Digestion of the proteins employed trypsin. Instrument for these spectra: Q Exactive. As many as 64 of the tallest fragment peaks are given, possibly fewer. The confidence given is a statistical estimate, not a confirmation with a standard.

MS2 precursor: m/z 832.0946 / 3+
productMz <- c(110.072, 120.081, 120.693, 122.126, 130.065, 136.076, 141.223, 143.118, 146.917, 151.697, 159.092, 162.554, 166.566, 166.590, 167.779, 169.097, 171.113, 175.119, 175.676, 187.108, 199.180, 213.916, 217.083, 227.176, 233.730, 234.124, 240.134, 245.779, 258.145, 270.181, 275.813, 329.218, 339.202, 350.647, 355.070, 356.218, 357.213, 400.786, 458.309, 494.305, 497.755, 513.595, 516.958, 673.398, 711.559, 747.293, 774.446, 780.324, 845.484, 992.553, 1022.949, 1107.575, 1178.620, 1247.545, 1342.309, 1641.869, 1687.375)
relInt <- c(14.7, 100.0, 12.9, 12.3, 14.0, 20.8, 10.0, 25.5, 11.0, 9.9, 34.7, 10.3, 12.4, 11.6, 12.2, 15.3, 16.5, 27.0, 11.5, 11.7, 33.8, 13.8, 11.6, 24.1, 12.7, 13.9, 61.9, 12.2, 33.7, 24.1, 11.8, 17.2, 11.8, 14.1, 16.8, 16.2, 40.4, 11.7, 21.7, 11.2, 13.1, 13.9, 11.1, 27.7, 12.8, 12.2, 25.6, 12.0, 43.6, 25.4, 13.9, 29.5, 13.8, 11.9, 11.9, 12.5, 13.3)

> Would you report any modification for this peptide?
No modification to report.

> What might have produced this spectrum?
VSAVVGEQVWNFADFATSQGILR (confidence 99%)

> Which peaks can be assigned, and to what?
175.119: y1
458.309: y4
673.398: y6
774.446: y7
845.484: y8
992.553: y9
1107.575: y10
1178.620: y11
187.108: b2
258.145: b3
357.213: b4
169.097: b2-H2O
240.134: b3-H2O
339.202: b4-H2O
329.218: a4
143.118: int. AV-CO
171.113: int. AV
199.180: int. IL-CO
227.176: int. IL
270.181: int. AVV
120.081: Imm-F
159.092: Imm-W

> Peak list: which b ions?
b2, b3 and b4.